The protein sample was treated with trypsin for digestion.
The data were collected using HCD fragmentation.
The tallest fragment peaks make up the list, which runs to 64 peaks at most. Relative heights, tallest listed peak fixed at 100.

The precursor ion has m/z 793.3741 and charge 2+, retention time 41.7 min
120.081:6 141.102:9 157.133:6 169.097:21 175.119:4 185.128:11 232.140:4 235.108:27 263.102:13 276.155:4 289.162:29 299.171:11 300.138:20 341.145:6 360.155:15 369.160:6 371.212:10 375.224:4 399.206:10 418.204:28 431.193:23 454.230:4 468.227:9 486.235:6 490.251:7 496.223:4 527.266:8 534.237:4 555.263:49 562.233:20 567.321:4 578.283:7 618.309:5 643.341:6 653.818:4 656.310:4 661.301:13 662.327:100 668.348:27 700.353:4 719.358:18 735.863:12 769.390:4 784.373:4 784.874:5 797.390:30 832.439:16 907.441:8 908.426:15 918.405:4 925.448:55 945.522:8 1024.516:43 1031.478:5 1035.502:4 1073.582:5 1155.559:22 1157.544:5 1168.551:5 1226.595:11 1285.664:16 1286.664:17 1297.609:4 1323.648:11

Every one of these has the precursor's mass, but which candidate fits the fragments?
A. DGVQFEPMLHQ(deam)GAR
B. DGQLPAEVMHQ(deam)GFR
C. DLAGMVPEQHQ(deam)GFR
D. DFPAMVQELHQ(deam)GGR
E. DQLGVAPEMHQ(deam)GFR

Option D. Looking at matched b and y ions, we get 2 for A, 2 for B, 2 for C, 23 for D and 2 for E.

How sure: secure
Explained peaks:
mz,ion
175.119,y1
232.140,y2
289.162,y3
418.204,y4
555.263,y5
668.348,y6
797.390,y7
925.448,y8
1024.516,y9
1155.559,y10
578.283,y10(2+)
1226.595,y11
1323.648,y12
662.327,y12(2+)
735.863,y13(2+)
263.102,b2
360.155,b3
431.193,b4
562.233,b5
661.301,b6
918.405,b8
1031.478,b9
1168.551,b10
907.441,y8-H2O
908.426,y8-NH3
653.818,y12-NH3(2+)
235.108,a2
534.237,a5
784.373,p-H2O(2+)
141.102,internal-PA-CO
169.097,internal-PA
300.138,internal-PAM
399.206,internal-PAMV
527.266,internal-PAMVQ
656.310,internal-PAMVQE
120.081,Imm-F
784.874,p-H2O(2+)+i